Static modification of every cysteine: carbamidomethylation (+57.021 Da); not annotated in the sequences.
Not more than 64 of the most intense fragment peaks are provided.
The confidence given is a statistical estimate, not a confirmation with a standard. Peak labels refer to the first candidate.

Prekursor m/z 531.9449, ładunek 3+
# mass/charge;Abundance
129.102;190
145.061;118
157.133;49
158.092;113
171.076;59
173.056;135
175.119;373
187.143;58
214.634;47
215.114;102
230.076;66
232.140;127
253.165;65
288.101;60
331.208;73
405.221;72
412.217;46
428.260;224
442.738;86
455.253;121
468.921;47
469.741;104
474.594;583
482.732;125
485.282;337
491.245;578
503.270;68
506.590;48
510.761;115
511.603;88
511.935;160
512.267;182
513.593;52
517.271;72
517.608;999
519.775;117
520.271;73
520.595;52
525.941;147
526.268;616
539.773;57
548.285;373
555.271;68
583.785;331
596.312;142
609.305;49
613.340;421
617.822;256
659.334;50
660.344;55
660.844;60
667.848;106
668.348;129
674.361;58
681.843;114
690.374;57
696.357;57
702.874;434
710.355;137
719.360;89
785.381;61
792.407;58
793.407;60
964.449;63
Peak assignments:
y1	175.119
y2	232.140
y3	331.208
y4	428.260
y4++	214.634
y5	485.282
y6	613.340
y8	785.381
y10++	519.775
y11++	548.285
y14+++	474.594
b1	173.056
b2	230.076
b7++	405.221
b9++	491.245
b10++	555.271
b11++	583.785
b13++	681.843
b14++	710.355
y1-NH3	158.092
y2-NH3	215.114
y6-NH3	596.312
y11-NH3++	539.773
y12-NH3++	617.822
y13-NH3++	674.361
y14-NH3++	702.874
b7-NH3	792.407
b9-NH3	964.449
b9-NH3++	482.732
a1	145.061
prec-H2O+++	525.941
prec-NH3+++	526.268
b7-NH3 iso1	793.407
Suggested sequence: [Carbamyl]-EGLRGPRGDQGPVGR (confidence 99%)
Molecular formula: C64H108N26O22 | Monoisotopic mass: 1592.8131 Da | Error: -0.2 ppm | Intensity explained: 66% | Bond coverage: 11 of 14 | Protein match: Collagen alpha-2(I) chain (COL1A2, P08123) | Residues: 816-830

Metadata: The biological material was derived from Homo sapiens. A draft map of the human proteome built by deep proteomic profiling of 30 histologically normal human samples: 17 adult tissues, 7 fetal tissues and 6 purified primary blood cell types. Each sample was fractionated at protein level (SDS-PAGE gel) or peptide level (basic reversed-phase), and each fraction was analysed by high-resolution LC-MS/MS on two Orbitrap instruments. Enzyme used for proteolysis: trypsin. The fragments were produced by HCD.